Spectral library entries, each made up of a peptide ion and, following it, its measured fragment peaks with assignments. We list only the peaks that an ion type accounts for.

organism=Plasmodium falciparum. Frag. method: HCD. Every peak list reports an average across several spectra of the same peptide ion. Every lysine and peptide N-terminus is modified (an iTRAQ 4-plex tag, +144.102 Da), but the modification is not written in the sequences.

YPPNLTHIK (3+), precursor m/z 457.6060
#1 {110.071, 27} (H immonium)
#2 {136.076, 7} (Y immonium)
#3 {145.108, 23} (intact tag)
#4 {195.113, 5} (internal PP)
#5 {212.103, 14} (internal PN)
#6 {223.156, 6} (internal HI-CO)
#7 {239.114, 5} (internal TH)
#8 {251.151, 5} (internal HI)
#9 {271.183, 8} (y3++)
#10 {274.189, 3} (y1-NH3)
#11 {291.215, 100} (y1)
#12 {308.173, 5} (b1)
#13 {309.156, 25} (internal PPN)
#14 {378.248, 4} (y5++)
#15 {404.299, 86} (y2)
#16 {422.241, 9} (internal PPNL)
#17 {483.797, 15} (y7++)
#18 {523.286, 4} (internal PPNLT)
#19 {523.321, 4} (y8-H2O++)
#20 {523.814, 5} (y8-NH3++)
#21 {532.324, 38} (y8++)
#22 {541.359, 39} (y3)
#23 {616.322, 33} (b4)
#24 {642.406, 18} (y4)
#25 {729.407, 7} (b5)
#26 {755.491, 4} (y5)
#27 {812.444, 6} (b6-H2O)
#28 {966.587, 5} (y7)
Conf.: high